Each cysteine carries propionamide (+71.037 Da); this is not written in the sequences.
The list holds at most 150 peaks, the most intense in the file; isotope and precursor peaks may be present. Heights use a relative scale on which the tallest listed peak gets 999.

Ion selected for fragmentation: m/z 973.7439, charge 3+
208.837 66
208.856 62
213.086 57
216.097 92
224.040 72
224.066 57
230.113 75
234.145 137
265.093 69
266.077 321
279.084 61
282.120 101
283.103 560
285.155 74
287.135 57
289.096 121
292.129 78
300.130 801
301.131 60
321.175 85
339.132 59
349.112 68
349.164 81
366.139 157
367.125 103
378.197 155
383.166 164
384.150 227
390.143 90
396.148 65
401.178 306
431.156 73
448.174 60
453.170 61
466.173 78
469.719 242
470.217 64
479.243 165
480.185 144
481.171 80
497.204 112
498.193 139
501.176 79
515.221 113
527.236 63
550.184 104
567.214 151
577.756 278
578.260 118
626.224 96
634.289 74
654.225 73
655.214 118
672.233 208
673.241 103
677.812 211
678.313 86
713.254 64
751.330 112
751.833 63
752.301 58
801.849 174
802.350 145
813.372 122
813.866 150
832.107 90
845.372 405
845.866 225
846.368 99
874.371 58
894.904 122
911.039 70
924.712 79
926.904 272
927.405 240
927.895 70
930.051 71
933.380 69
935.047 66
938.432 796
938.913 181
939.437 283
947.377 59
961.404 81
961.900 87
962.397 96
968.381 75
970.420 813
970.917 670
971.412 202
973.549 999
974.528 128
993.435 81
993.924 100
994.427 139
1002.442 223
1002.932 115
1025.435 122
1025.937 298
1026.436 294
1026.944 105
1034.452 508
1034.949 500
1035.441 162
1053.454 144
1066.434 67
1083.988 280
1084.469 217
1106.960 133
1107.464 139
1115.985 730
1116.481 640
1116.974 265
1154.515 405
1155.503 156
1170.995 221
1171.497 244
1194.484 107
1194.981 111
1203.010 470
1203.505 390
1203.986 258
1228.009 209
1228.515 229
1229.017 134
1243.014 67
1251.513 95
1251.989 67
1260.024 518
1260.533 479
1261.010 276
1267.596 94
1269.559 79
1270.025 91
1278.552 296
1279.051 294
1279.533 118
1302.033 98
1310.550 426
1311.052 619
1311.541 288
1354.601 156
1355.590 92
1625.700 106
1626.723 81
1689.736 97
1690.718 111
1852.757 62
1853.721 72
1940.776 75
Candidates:
* NGQTNCYQSYSTM(+15.99)SITDCRETGSSK [99%]
Mods: oxidation on M13 | Formula: C115H183N35O48S3 | Error: -0.6 ppm | Share of listed intensity explained: 69% | Bonds covered: 19 of 24 | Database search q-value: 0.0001 | Protein's organism: Bos taurus | Observed mass: 2918.210 Da | Residues whose order the peaks leave open: N1-Q3, C18-E20, S24-K25
Peak assignments: 216.097 internal TN; 230.113 internal QT; 234.145 y(2); 282.120 b(3)-H2O; 283.103 b(3)-NH3; 287.135 internal GQT; 289.096 internal NC; 292.129 internal YQ; 300.130 b(3); 301.131 b(3) M+1; 321.175 y(3); 378.197 y(4); 383.166 b(4)-H2O; 384.150 b(4)-NH3; 390.143 internal TNC; 401.178 b(4); 466.173 internal CYQ; 469.719 y(8)²⁺; 470.217 y(8)²⁺ M+1; 479.243 y(5); 497.204 b(5)-H2O; 498.193 b(5)-NH3; 515.221 b(5); 527.236 y(9)²⁺; 577.756 y(10)²⁺; 578.260 y(10)²⁺ M+1; 634.289 y(11)²⁺; 672.233 b(6)-NH3; 673.241 b(6)-NH3 M+1; 677.812 y(12)²⁺; 678.313 y(12)²⁺ M+1; 751.330 y(13)²⁺; 751.833 y(13)²⁺ M+1; 801.849 y(14)²⁺; 802.350 y(14)²⁺ M+1; 813.372 y(15)-CH4SO²⁺; 813.866 y(15)-CH4SO²⁺ M+1; 845.372 y(15)²⁺; 845.866 y(15)²⁺ M+1; 846.368 y(15)²⁺ M+2; 894.904 y(16)-CH4SO²⁺; 926.904 y(16)²⁺; 927.405 y(16)²⁺ M+1; 938.432 y(8); 939.437 y(8) M+1; 961.404 y(17)-H2O²⁺; 961.900 y(17)-H2O²⁺ M+1; 962.397 y(17)-H2O²⁺ M+2; 970.420 y(17)²⁺; 970.917 y(17)²⁺ M+1; 971.412 y(17)²⁺ M+2; 1002.442 y(18)-CH4SO²⁺; 1025.435 y(18)-H2O²⁺; 1025.937 y(18)-NH3²⁺; 1026.436 y(18)-NH3²⁺ M+1; 1026.944 y(18)-NH3²⁺ M+2; 1034.452 y(18)²⁺; 1034.949 y(18)²⁺ M+1; 1053.454 y(9); 1106.960 y(19)-H2O²⁺; 1107.464 y(19)-H2O²⁺ M+1; 1115.985 y(19)²⁺; 1116.481 y(19)²⁺ M+1; 1116.974 y(19)²⁺ M+2; 1154.515 y(10); 1194.484 y(20)-NH3²⁺; 1194.981 y(20)-NH3²⁺ M+1; 1203.010 y(20)²⁺; 1203.505 y(20)²⁺ M+1; 1251.513 y(21)-NH3²⁺; 1260.024 y(21)²⁺; 1260.533 y(21)²⁺ M+1; 1267.596 y(11); 1278.552 y(22)-CH4SO²⁺; 1279.051 y(22)-CH4SO²⁺ M+1; 1302.033 y(22)-NH3²⁺; 1310.550 y(22)²⁺; 1311.052 y(22)²⁺ M+1; 1354.601 y(12); 1689.736 y(15)

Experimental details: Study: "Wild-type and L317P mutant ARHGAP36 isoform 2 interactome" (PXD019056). organism=Mus musculus. Recorded for this sample: strain: NIH-3T3; material: fibroblast cells; treatment: retroviral transduction of ARHGAP36-LAP; time: 24 hours after transduction; medium: DMEM with 10% calf serum; extract: LAP tandem affinity purification (anti-GFP and S-protein beads), on-bead digest. Peptides were produced with trypsin as the protease.